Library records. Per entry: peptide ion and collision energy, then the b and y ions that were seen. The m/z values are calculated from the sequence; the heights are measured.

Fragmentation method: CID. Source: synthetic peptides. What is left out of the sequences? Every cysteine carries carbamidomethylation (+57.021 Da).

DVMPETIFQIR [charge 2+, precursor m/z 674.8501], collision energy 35
215.103	5	b2
288.203	2	y2
346.143	9	b3
416.262	3	y3
502.282	100	y8(2+)
563.330	15	y4
567.802	58	y9(2+)
572.238	1	b5
777.462	6	y6
786.370	8	b7
906.504	2	y7
933.439	2	b8
1003.557	75	y8
1061.497	3	b9
1134.598	5	y9
1174.581	4	b10

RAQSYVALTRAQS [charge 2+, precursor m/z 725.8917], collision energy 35
228.146	3	b2
356.204	6	b3
388.706	6	b7(2+)
443.236	8	b4
445.248	6	b8(2+)
461.247	6	y4
495.772	17	b9(2+)
562.294	14	y5
573.823	100	b10(2+)
606.299	17	b5
609.341	33	b11(2+)
673.370	100	b12(2+)
675.378	14	y6
705.368	56	b6
746.416	25	y7
776.405	64	b7
845.484	22	y8
889.489	81	b8
990.537	33	b9
1008.547	25	y9
1095.579	19	y10
1223.638	22	y11
1294.675	36	y12

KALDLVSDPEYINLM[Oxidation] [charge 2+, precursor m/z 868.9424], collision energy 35
279.137	9	y2
313.223	1	b3
393.180	18	y3
428.250	3	b4
506.264	10	y4
541.334	8	b5
640.403	49	b6
669.328	12	y5
672.856	3	b12(2+)
727.435	17	b7
729.877	22	b13(2+)
786.419	85	b14(2+)
842.462	100	b8
895.423	85	y7
1010.450	15	y8
1068.557	17	b10
1097.482	43	y9
1196.550	11	y10
1231.620	29	b11
1309.634	3	y11
1344.705	65	b12
1424.661	2	y12
1458.747	25	b13
1571.832	14	b14

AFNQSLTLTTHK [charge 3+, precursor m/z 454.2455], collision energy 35
219.113	8	b2
350.703	1	y6(2+)
486.267	2	y4
514.790	4	y9(2+)
571.812	100	y10(2+)
645.346	9	y11(2+)
700.399	2	y6

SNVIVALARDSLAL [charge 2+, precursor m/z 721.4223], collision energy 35
301.151	5	b3
316.223	5	y3
414.235	4	b4
462.785	2	b9(2+)
513.303	6	b5
514.809	3	y10(2+)
518.282	3	y5
520.298	5	b10(2+)
563.814	20	b11(2+)
571.351	4	y11(2+)
584.340	8	b6
620.356	67	b12(2+)
655.875	100	b13(2+)
674.383	19	y6
677.906	4	y13(2+)
697.424	13	b7
745.420	22	y7
768.461	11	b8
858.504	12	y8
924.562	14	b9
929.541	15	y9
1028.610	11	y10
1039.589	5	b10
1126.621	23	b11
1141.694	4	y11
1239.706	38	b12
1240.762	23	y12
1310.743	3	b13